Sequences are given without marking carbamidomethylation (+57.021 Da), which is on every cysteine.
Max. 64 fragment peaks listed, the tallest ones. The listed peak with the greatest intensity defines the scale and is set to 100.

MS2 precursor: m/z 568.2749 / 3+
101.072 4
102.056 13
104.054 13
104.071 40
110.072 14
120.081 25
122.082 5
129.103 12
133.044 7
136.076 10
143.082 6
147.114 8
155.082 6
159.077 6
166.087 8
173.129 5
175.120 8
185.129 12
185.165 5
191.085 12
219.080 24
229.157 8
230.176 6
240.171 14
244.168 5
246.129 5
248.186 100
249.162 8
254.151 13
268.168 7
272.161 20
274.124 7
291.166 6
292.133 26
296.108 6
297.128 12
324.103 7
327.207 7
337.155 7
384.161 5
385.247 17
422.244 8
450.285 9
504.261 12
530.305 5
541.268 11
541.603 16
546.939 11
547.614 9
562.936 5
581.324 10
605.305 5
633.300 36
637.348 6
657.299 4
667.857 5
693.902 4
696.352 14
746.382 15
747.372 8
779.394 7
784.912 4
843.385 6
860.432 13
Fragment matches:
m/z 147.114: y1
m/z 450.285: y3
m/z 581.324: y4
m/z 291.166: y4^2
m/z 696.352: y5
m/z 843.385: y6
m/z 504.261: b4
m/z 633.300: b5
m/z 746.382: b6
m/z 860.432: b7
m/z 129.103: y1-H2O
m/z 779.394: y6-CH4SO
m/z 605.305: a5
m/z 546.939: precursor-CH4SO^3
m/z 102.056: imm E
m/z 104.054: imm M
m/z 120.081: imm F
Rank 1: ARFEELNM[+15.9949]DMFRK - almost certain
Modifications: oxidation on M8
Molecular formula: C73H115N21O22S2
Precursor neutral mass: 1701.803 Da

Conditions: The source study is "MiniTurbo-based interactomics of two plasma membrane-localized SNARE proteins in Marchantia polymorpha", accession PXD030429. Sample source (organism): Marchantia polymorpha. Streptavidin or Myc-Trap pulldown, on-bead trypsin digestion, stage-tip desalting; nanoLC C18 (EASY-nLC) coupled to Q Exactive (Plus), DDA Top10/Top15 HCD. enzyme=trypsin. Run on Q Exactive, fragmented with HCD.